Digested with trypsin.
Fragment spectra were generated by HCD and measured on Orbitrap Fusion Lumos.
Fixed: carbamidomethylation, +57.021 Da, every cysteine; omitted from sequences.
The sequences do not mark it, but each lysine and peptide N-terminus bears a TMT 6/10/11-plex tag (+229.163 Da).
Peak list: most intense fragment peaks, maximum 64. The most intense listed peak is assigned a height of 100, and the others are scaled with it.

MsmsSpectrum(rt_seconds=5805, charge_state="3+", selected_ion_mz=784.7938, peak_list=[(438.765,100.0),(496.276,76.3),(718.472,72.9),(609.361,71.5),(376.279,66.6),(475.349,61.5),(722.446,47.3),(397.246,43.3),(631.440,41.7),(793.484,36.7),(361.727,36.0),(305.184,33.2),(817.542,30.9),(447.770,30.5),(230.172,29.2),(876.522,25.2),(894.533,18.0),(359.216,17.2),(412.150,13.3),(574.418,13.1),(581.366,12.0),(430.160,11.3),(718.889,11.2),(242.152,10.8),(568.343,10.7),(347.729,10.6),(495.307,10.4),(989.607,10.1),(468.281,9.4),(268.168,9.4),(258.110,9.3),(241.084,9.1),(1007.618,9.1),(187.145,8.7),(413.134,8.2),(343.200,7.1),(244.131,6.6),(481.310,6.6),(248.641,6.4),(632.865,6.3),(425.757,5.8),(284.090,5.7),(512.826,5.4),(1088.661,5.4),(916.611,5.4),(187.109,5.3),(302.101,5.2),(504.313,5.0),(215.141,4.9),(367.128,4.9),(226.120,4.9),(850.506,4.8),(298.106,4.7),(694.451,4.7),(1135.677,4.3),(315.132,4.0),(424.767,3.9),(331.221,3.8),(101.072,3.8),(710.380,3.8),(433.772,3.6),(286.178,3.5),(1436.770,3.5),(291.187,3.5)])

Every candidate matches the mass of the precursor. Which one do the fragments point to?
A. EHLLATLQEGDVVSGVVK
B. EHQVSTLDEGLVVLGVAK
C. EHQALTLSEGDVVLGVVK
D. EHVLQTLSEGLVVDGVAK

EHLLATLQEGDVVSGVVK, choice A. Matched ions (b and y): 26 for A, 4 for B, 8 for C and 6 for D.

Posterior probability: 99%
Peak assignments:
101.07 → Q immonium
187.11 → int VS
187.15 → int TL-CO
215.14 → int TL
226.12 → int VSG-H2O
230.17 → intact tag
242.15 → int LQ
244.13 → int VSG
248.64 → b2++
258.11 → int QE
268.17 → int LAT-H2O
284.09 → int EGD-H2O
286.18 → int LAT
302.10 → int EGD
305.18 → b3++
315.13 → int QEG
331.22 → a1
343.20 → int TLQ
359.22 → b1
361.73 → b4++
376.28 → y1
397.25 → b5++
430.16 → int QEGD
438.77 → b6-H2O++
447.77 → b6++
468.28 → a2
475.35 → y2
495.31 → b7-H2O++
496.28 → b2
504.31 → b7++
568.34 → b8++
574.42 → y3
581.37 → a3
609.36 → b3
631.44 → y4
632.87 → b9++
694.45 → a4
710.38 → b11-NH3++
718.47 → y5
718.89 → b11++
722.45 → b4
793.48 → b5
817.54 → y6
876.52 → b6-H2O
894.53 → b6
916.61 → y7
989.61 → b7-H2O
1007.62 → b7
1088.66 → y9
1135.68 → b8
1436.77 → b11